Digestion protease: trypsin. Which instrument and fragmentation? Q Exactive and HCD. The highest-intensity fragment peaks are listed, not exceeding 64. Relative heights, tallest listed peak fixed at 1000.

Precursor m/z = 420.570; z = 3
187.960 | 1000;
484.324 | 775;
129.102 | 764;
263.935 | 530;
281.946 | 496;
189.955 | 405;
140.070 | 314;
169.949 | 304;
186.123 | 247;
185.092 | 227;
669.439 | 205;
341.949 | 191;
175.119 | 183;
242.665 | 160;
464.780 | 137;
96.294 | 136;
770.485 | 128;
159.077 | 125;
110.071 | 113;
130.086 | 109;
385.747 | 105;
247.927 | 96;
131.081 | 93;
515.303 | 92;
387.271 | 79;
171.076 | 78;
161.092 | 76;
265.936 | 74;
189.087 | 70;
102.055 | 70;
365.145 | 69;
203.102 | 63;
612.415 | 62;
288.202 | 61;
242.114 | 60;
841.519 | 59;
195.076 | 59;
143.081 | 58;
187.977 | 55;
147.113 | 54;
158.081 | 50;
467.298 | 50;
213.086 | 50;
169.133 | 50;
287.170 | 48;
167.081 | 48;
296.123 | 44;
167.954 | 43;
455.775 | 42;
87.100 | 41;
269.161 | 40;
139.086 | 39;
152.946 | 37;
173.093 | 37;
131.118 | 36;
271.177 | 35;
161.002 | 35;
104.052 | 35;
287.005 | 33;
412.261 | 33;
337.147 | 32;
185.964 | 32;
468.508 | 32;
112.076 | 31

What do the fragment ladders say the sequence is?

The precursor, m/z 420.570 with charge state 3+, has neutral mass 1258.688 Da.

Reading from the C-terminal end, the y series starts at water plus a proton (19.018):
y1 175.119: +156.101 = R
y2 288.202: +113.083 = L/I
y3 387.271: +99.069 = V
y4 484.324: +97.053 = P
y5 612.415: +128.091 = K
y6 669.439: +57.024 = G
y7 770.485: +101.046 = T
y8 841.519: +71.034 = A
The gap from the last y ion to the whole peptide (MH+) is 418.18, which corresponds to a gap that this step does not resolve

Putting the steps together: <gap 418.18>ATGKPVLR. This is not a full sequence. L stands for leucine or isoleucine, which have the same mass.

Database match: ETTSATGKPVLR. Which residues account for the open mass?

418.18 Da is ETTS, whose residues add up to 418.170.
Calculated mass 1258.688 Da; observed 1258.688 Da.

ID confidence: 0.99
Assigned peaks:
ion	m/z
y1 +R	175.119
y2 +L	288.202
y3 +V	387.271
y4 +P	484.324
y4 2+	242.665
y5 +K	612.415
y6 +G	669.439
y7 +T	770.485
y7 2+	385.747
y8 +A	841.519
y9 2+ +S	464.780
y10 2+ +T	515.303
y2-NH3	271.177
y4-NH3	467.298
y8-H2O 2+	412.261
y9-H2O 2+	455.775
b2-H2O	213.086
a1	102.055
a2	203.102
int(TGK-H2O)	269.161
int(TGK)	287.170